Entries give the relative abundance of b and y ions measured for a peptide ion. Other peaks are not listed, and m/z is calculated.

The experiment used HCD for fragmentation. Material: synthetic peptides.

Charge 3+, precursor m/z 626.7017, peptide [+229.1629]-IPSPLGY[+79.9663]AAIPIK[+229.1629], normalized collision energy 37
m/z=293.710 h=0.240 annotation=y3(2+), m/z=343.254 h=0.160 annotation=b1, m/z=350.252 h=0.010 annotation=y4(2+), m/z=376.276 h=0.410 annotation=y1, m/z=489.360 h=0.160 annotation=y2,
m/z=527.339 h=0.150 annotation=b3, m/z=586.413 h=1.000 annotation=y3, m/z=699.497 h=0.050 annotation=y4, m/z=737.476 h=0.280 annotation=b5, m/z=770.534 h=0.030 annotation=y5,
m/z=794.497 h=0.240 annotation=b6, m/z=1037.527 h=0.040 annotation=b7, m/z=1108.564 h=0.050 annotation=b8, m/z=1179.601 h=0.120 annotation=b9, m/z=1292.685 h=0.020 annotation=b10

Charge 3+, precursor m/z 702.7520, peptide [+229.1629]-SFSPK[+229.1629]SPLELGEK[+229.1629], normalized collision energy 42
m/z=317.202 h=0.690 annotation=b1, m/z=376.276 h=0.830 annotation=y1, m/z=464.271 h=0.590 annotation=b2, m/z=503.310 h=0.410 annotation=b5(2+), m/z=505.318 h=0.210 annotation=y2,
m/z=546.826 h=0.550 annotation=b6(2+), m/z=551.303 h=0.910 annotation=b3, m/z=562.340 h=1.000 annotation=y3, m/z=595.353 h=0.100 annotation=b7(2+), m/z=648.355 h=0.040 annotation=b4,
m/z=651.895 h=0.320 annotation=b8(2+), m/z=675.424 h=0.770 annotation=y4, m/z=716.416 h=0.660 annotation=b9(2+), m/z=729.950 h=0.040 annotation=y9(2+), m/z=772.958 h=0.100 annotation=b10(2+),
m/z=778.477 h=0.360 annotation=y10(2+), m/z=801.469 h=0.120 annotation=b11(2+), m/z=804.466 h=0.410 annotation=y5, m/z=821.993 h=0.190 annotation=y11(2+), m/z=865.990 h=0.100 annotation=b12(2+),
m/z=895.527 h=0.130 annotation=y12(2+), m/z=917.551 h=0.190 annotation=y6, m/z=1005.613 h=0.120 annotation=b5, m/z=1014.603 h=0.740 annotation=y7, m/z=1092.645 h=0.110 annotation=b6,
m/z=1101.635 h=0.380 annotation=y8, m/z=1302.782 h=0.070 annotation=b8, m/z=1431.825 h=0.060 annotation=b9

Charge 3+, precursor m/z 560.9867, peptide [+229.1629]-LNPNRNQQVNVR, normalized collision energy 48
m/z=175.119 h=1.000 annotation=y1, m/z=274.187 h=0.140 annotation=y2, m/z=343.254 h=0.500 annotation=b1, m/z=372.212 h=0.050 annotation=y6(2+), m/z=388.230 h=0.240 annotation=y3,
m/z=412.751 h=0.060 annotation=b5(2+), m/z=457.297 h=1.000 annotation=b2, m/z=469.772 h=0.080 annotation=b6(2+), m/z=487.299 h=0.160 annotation=y4, m/z=507.284 h=0.020 annotation=y8(2+),
m/z=533.801 h=0.140 annotation=b7(2+), m/z=554.350 h=0.030 annotation=b3, m/z=597.831 h=0.150 annotation=b8(2+), m/z=612.831 h=0.040 annotation=y10(2+), m/z=615.357 h=0.110 annotation=y5,
m/z=647.365 h=0.020 annotation=b9(2+), m/z=668.393 h=0.090 annotation=b4, m/z=669.853 h=0.030 annotation=y11(2+), m/z=704.386 h=0.040 annotation=b10(2+), m/z=743.416 h=0.090 annotation=y6,
m/z=857.459 h=0.120 annotation=y7

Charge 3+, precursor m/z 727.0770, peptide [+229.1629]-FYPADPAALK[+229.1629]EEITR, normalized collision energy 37
m/z=175.119 h=0.130 annotation=y1, m/z=276.167 h=0.020 annotation=y2, m/z=377.239 h=0.220 annotation=b1, m/z=389.251 h=0.040 annotation=y3, m/z=518.293 h=0.050 annotation=y4,
m/z=540.302 h=0.230 annotation=b2, m/z=559.343 h=0.030 annotation=y7(2+), m/z=594.861 h=0.030 annotation=y8(2+), m/z=630.380 h=0.020 annotation=y9(2+), m/z=647.336 h=0.020 annotation=y5,
m/z=678.906 h=1.000 annotation=y10(2+), m/z=708.392 h=0.040 annotation=b4, m/z=736.420 h=0.020 annotation=y11(2+), m/z=820.464 h=0.150 annotation=y13(2+), m/z=823.419 h=0.490 annotation=b5,
m/z=831.469 h=0.030 annotation=b11(2+), m/z=895.990 h=0.030 annotation=b12(2+), m/z=901.996 h=0.050 annotation=y14(2+), m/z=952.532 h=0.010 annotation=b13(2+), m/z=991.509 h=0.020 annotation=b7,
m/z=1004.594 h=0.040 annotation=y6, m/z=1117.678 h=0.020 annotation=y7, m/z=1188.715 h=0.020 annotation=y8, m/z=1356.805 h=0.060 annotation=y10

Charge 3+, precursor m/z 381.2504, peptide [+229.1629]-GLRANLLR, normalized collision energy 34
m/z=175.119 h=1.000 annotation=y1, m/z=201.147 h=0.010 annotation=y3(2+), m/z=278.692 h=0.300 annotation=b3(2+), m/z=287.192 h=0.270 annotation=b1, m/z=288.203 h=0.380 annotation=y2,
m/z=314.211 h=0.020 annotation=b4(2+), m/z=371.232 h=0.640 annotation=b5(2+), m/z=371.738 h=0.240 annotation=y6(2+), m/z=400.276 h=0.390 annotation=b2, m/z=401.287 h=0.380 annotation=y3,
m/z=427.774 h=0.650 annotation=b6(2+), m/z=428.280 h=0.300 annotation=y7(2+), m/z=484.316 h=0.410 annotation=b7(2+), m/z=515.330 h=0.280 annotation=y4, m/z=586.367 h=0.290 annotation=y5,
m/z=627.414 h=0.020 annotation=b4, m/z=741.457 h=0.020 annotation=b5, m/z=854.541 h=0.030 annotation=b6

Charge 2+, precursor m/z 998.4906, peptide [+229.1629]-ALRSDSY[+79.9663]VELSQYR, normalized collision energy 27
m/z=175.119 h=0.460 annotation=y1, m/z=301.207 h=0.090 annotation=b1, m/z=338.182 h=0.150 annotation=y2, m/z=414.291 h=0.110 annotation=b2, m/z=466.241 h=0.110 annotation=y3,
m/z=553.273 h=0.300 annotation=y4, m/z=570.393 h=0.320 annotation=b3, m/z=657.424 h=0.130 annotation=b4, m/z=665.816 h=0.060 annotation=b9(2+), m/z=666.357 h=0.350 annotation=y5,
m/z=722.358 h=0.100 annotation=b10(2+), m/z=772.451 h=1.000 annotation=b5, m/z=795.400 h=0.090 annotation=y6, m/z=829.903 h=0.070 annotation=b12(2+), m/z=1201.582 h=0.100 annotation=b8,
m/z=1224.530 h=0.500 annotation=y9, m/z=1330.624 h=0.190 annotation=b9, m/z=1443.708 h=0.100 annotation=b10

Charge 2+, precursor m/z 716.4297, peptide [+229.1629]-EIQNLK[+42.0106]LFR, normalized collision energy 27
m/z=175.119 h=0.750 annotation=y1, m/z=322.187 h=0.190 annotation=y2, m/z=359.213 h=1.000 annotation=b1, m/z=435.271 h=0.160 annotation=y3, m/z=472.297 h=0.490 annotation=b2,
m/z=499.298 h=0.400 annotation=b6(2+), m/z=555.840 h=0.180 annotation=b7(2+), m/z=600.355 h=0.240 annotation=b3, m/z=714.398 h=0.270 annotation=b4, m/z=718.461 h=0.190 annotation=y5,
m/z=827.482 h=0.370 annotation=b5, m/z=832.504 h=0.260 annotation=y6, m/z=960.562 h=0.340 annotation=y7, m/z=997.588 h=0.470 annotation=b6, m/z=1073.647 h=0.670 annotation=y8,
m/z=1110.672 h=0.380 annotation=b7, m/z=1257.740 h=0.410 annotation=b8

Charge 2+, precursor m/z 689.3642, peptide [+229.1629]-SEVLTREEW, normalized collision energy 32
m/z=205.097 h=0.220 annotation=y1, m/z=317.202 h=0.160 annotation=b1, m/z=334.140 h=0.040 annotation=y2, m/z=446.245 h=0.390 annotation=b2, m/z=458.277 h=0.330 annotation=b6(2+),
m/z=522.798 h=0.250 annotation=b7(2+), m/z=545.313 h=0.430 annotation=b3, m/z=587.319 h=1.000 annotation=b8(2+), m/z=619.283 h=0.080 annotation=y4, m/z=658.397 h=0.690 annotation=b4,
m/z=720.331 h=0.140 annotation=y5, m/z=759.445 h=0.330 annotation=b5, m/z=833.415 h=0.260 annotation=y6, m/z=932.484 h=0.420 annotation=y7, m/z=1061.526 h=0.270 annotation=y8

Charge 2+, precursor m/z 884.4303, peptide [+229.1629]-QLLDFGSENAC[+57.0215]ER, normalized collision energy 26
m/z=175.119 h=0.230 annotation=y1, m/z=304.162 h=0.030 annotation=y2, m/z=358.229 h=0.440 annotation=b1, m/z=464.192 h=0.050 annotation=y3, m/z=471.313 h=0.780 annotation=b2,
m/z=535.229 h=0.050 annotation=y4, m/z=584.397 h=0.290 annotation=b3, m/z=649.272 h=0.150 annotation=y5, m/z=699.424 h=1.000 annotation=b4, m/z=846.492 h=0.140 annotation=b5,
m/z=865.347 h=0.050 annotation=y7, m/z=903.514 h=0.050 annotation=b6, m/z=922.368 h=0.170 annotation=y8, m/z=990.546 h=0.050 annotation=b7, m/z=1069.437 h=0.900 annotation=y9,
m/z=1119.588 h=0.110 annotation=b8, m/z=1184.464 h=0.280 annotation=y10, m/z=1233.631 h=0.080 annotation=b9, m/z=1304.668 h=0.060 annotation=b10, m/z=1410.632 h=0.240 annotation=y12,
m/z=1593.742 h=0.120 annotation=b12

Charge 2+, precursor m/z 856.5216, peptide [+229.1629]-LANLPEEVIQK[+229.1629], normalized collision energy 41
m/z=343.254 h=0.510 annotation=b1, m/z=376.276 h=0.300 annotation=y1, m/z=414.291 h=0.470 annotation=b2, m/z=504.334 h=0.300 annotation=y2, m/z=528.334 h=1.000 annotation=b3,
m/z=617.418 h=0.190 annotation=y3, m/z=641.418 h=0.300 annotation=b4, m/z=716.487 h=0.070 annotation=y4, m/z=845.529 h=0.040 annotation=y5, m/z=867.514 h=0.060 annotation=b6,
m/z=974.572 h=0.010 annotation=y6, m/z=996.556 h=0.100 annotation=b7, m/z=1071.625 h=0.120 annotation=y7, m/z=1095.625 h=0.040 annotation=b8, m/z=1208.709 h=0.010 annotation=b9

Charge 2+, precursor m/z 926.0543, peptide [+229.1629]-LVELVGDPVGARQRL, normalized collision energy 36
m/z=288.203 h=0.020 annotation=y2, m/z=343.254 h=0.340 annotation=b1, m/z=416.262 h=0.040 annotation=y3, m/z=442.323 h=0.200 annotation=b2, m/z=448.775 h=0.170 annotation=y8(2+),
m/z=571.365 h=0.340 annotation=b3, m/z=572.363 h=0.050 annotation=y4, m/z=640.875 h=0.040 annotation=y12(2+), m/z=684.449 h=0.260 annotation=b4, m/z=700.421 h=0.010 annotation=y6,
m/z=840.539 h=0.060 annotation=b6, m/z=860.507 h=0.100 annotation=b14(2+), m/z=896.542 h=0.940 annotation=y8, m/z=955.566 h=1.000 annotation=b7, m/z=1011.569 h=0.010 annotation=y9,
m/z=1068.591 h=0.020 annotation=y10, m/z=1151.687 h=0.020 annotation=b9, m/z=1167.659 h=0.030 annotation=y11, m/z=1280.743 h=0.020 annotation=y12, m/z=1508.854 h=0.020 annotation=y14

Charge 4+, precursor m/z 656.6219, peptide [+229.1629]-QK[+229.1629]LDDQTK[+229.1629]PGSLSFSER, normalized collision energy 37
m/z=120.081 h=0.120 annotation=imm. F, m/z=175.119 h=0.730 annotation=y1, m/z=304.162 h=0.030 annotation=y2, m/z=358.247 h=0.200 annotation=b2(2+), m/z=391.194 h=0.050 annotation=y3,
m/z=414.789 h=0.100 annotation=b3(2+), m/z=472.302 h=0.860 annotation=b4(2+), m/z=490.246 h=0.050 annotation=y9(2+), m/z=529.816 h=1.000 annotation=b5(2+), m/z=538.262 h=0.050 annotation=y4,
m/z=549.001 h=0.490 annotation=b8(3+), m/z=581.352 h=0.020 annotation=b9(3+), m/z=593.845 h=0.160 annotation=b6(2+), m/z=600.359 h=0.070 annotation=b10(3+), m/z=625.294 h=0.130 annotation=y5,
m/z=629.370 h=0.200 annotation=b11(3+), m/z=644.369 h=0.150 annotation=b7(2+), m/z=667.065 h=0.140 annotation=b12(3+), m/z=668.875 h=0.100 annotation=y10(2+), m/z=696.075 h=0.280 annotation=b13(3+),
m/z=715.487 h=0.030 annotation=b2, m/z=719.399 h=0.090 annotation=y11(2+), m/z=738.378 h=0.070 annotation=y6, m/z=745.098 h=0.080 annotation=b14(3+), m/z=756.086 h=0.090 annotation=y16(3+),
m/z=774.109 h=0.090 annotation=b15(3+), m/z=783.428 h=0.440 annotation=y12(2+), m/z=817.123 h=0.290 annotation=b16(3+), m/z=825.410 h=0.060 annotation=y7, m/z=840.941 h=0.310 annotation=y13(2+),
m/z=882.432 h=0.100 annotation=y8, m/z=898.455 h=0.060 annotation=y14(2+), m/z=943.598 h=0.050 annotation=b4, m/z=954.997 h=0.050 annotation=y15(2+), m/z=979.484 h=0.770 annotation=y9,
m/z=1000.093 h=0.010 annotation=b12(2+), m/z=1043.609 h=0.020 annotation=b13(2+), m/z=1058.625 h=0.070 annotation=b5, m/z=1133.626 h=0.020 annotation=y16(2+), m/z=1186.683 h=0.020 annotation=b6,
m/z=1287.731 h=0.020 annotation=b7, m/z=1336.742 h=0.010 annotation=y10

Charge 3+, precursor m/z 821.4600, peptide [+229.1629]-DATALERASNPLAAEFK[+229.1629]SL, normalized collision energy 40
m/z=345.197 h=1.000 annotation=b1, m/z=416.234 h=0.420 annotation=b2, m/z=493.777 h=0.340 annotation=b7(2+), m/z=517.282 h=0.430 annotation=b3, m/z=576.392 h=0.460 annotation=y3,
m/z=588.319 h=0.810 annotation=b4, m/z=629.833 h=0.650 annotation=b10(2+), m/z=678.359 h=0.440 annotation=b11(2+), m/z=701.403 h=0.820 annotation=b5, m/z=723.460 h=0.590 annotation=y4,
m/z=734.901 h=0.530 annotation=b12(2+), m/z=770.420 h=0.590 annotation=b13(2+), m/z=805.939 h=0.390 annotation=b14(2+), m/z=816.967 h=0.190 annotation=y13(2+), m/z=830.446 h=0.520 annotation=b6,
m/z=852.503 h=0.420 annotation=y5, m/z=870.460 h=0.690 annotation=b15(2+), m/z=923.540 h=0.590 annotation=y6, m/z=943.994 h=0.170 annotation=b16(2+), m/z=973.549 h=0.090 annotation=y16(2+),
m/z=994.577 h=0.610 annotation=y7, m/z=1024.073 h=0.090 annotation=y17(2+), m/z=1059.591 h=0.510 annotation=y18(2+), m/z=1107.661 h=0.120 annotation=y8, m/z=1144.616 h=0.200 annotation=b9,
m/z=1204.714 h=0.450 annotation=y9, m/z=1258.659 h=0.170 annotation=b10, m/z=1476.826 h=0.090 annotation=y12

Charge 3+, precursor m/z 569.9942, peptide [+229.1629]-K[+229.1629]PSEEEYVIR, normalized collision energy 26
m/z=175.119 h=0.620 annotation=y1, m/z=288.203 h=0.040 annotation=y2, m/z=294.218 h=0.970 annotation=b1(2+), m/z=386.260 h=0.040 annotation=b3(2+), m/z=450.781 h=0.200 annotation=b4(2+),
m/z=515.303 h=0.210 annotation=b5(2+), m/z=550.335 h=0.280 annotation=y4, m/z=561.277 h=0.260 annotation=y9(2+), m/z=579.824 h=0.480 annotation=b6(2+), m/z=587.428 h=0.150 annotation=b1,
m/z=661.356 h=0.510 annotation=b7(2+), m/z=679.377 h=0.090 annotation=y5, m/z=710.890 h=1.000 annotation=b8(2+), m/z=767.432 h=0.640 annotation=b9(2+), m/z=808.420 h=0.100 annotation=y6,
m/z=937.463 h=0.040 annotation=y7, m/z=1024.495 h=0.040 annotation=y8, m/z=1121.547 h=0.450 annotation=y9